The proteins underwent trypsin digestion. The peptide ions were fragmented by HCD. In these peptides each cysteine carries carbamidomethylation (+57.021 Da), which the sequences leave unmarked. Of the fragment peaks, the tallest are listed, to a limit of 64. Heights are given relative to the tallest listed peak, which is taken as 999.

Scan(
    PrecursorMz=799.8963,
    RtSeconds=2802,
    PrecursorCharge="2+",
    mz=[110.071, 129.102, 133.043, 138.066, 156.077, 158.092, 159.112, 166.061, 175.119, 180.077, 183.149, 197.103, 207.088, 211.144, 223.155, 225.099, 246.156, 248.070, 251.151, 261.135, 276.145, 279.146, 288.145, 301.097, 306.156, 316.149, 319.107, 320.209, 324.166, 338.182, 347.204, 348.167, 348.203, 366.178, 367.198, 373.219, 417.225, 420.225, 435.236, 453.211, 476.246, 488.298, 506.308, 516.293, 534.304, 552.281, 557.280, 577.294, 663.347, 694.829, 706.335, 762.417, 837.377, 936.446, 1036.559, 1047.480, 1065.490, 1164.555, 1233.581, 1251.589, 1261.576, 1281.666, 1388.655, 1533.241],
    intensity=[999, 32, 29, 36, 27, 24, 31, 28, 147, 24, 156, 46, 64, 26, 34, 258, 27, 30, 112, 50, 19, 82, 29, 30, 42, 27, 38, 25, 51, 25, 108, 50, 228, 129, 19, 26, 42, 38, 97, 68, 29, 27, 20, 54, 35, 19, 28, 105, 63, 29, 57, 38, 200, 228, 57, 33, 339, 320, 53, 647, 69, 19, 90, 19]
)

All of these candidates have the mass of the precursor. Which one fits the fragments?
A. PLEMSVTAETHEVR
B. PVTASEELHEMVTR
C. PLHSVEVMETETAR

Candidate C. Match counts for b and y ions: 4 for A, 1 for B and 19 for C.

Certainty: high
Fragment annotation: 110.071 Imm-H; 158.092 y1-NH3; 175.119 y1; 183.149 a2; 197.103 int. HS-CO; 207.088 int. HS-H2O; 211.144 b2; 223.155 int. LH-CO; 225.099 int. HS; 246.156 y2; 251.151 int. LH; 306.156 int. HSV-H2O; 316.149 int. SVE; 320.209 a3; 324.166 int. HSV; 338.182 int. LHS; 347.204 y3; 348.203 b3; 417.225 b4-H2O; 435.236 b4; 453.211 int. HSVE; 476.246 y4; 506.308 a5; 516.293 b5-H2O; 534.304 b5; 577.294 y5; 663.347 b6; 694.829 y12++; 706.335 y6; 762.417 b7; 837.377 y7; 936.446 y8; 1047.480 y9-H2O; 1065.490 y9; 1164.555 y10; 1233.581 y11-H2O; 1251.589 y11; 1388.655 y12